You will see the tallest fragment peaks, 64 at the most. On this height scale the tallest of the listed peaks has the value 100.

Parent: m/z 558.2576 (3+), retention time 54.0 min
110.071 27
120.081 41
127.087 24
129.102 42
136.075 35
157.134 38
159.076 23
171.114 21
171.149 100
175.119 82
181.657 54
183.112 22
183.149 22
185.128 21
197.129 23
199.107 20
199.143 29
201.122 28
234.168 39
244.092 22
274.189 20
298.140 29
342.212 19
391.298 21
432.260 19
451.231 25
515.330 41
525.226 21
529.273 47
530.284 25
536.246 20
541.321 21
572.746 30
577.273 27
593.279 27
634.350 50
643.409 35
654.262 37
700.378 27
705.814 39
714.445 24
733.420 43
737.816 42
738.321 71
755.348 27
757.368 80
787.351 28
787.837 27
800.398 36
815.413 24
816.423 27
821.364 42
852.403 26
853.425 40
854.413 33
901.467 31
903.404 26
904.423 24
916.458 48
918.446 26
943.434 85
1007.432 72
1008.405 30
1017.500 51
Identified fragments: 175.119: y1 +R; 577.273: y5; 821.364: y7 +PM(ox); 1007.432: y9 +GE; 572.746: y10 2+ +H; 737.816: y13 2+ +GSW; 787.351: y14 2+ +V; 199.143: b2 +VV; 529.273: b5 +GSW; 852.403: b8 +HGE; 757.368: y7-CH4SO; 943.434: y9-CH4SO; 705.814: y13-CH4SO 2+; 755.348: y14-CH4SO 2+; 171.149: a2; 110.071: imm. H; 738.321: y13 2+ M+1
Putative peptide: VVGSWHGEPM(ox)PMSSR
Match confidence: 0.55
Next best: VVGSWHGEPMPM(ox)SSR, probability 0.45
Too few site-determining ions to place the modification firmly.
Taxon: Mycobacterium tuberculosis
Measured neutral mass: 1671.751 Da

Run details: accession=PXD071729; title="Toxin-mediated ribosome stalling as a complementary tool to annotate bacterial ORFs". Sampled organism(s): Mycobacterium tuberculosis H37Rv. The peptides result from digestion with trypsin. Instrument of acquisition: Orbitrap Eclipse.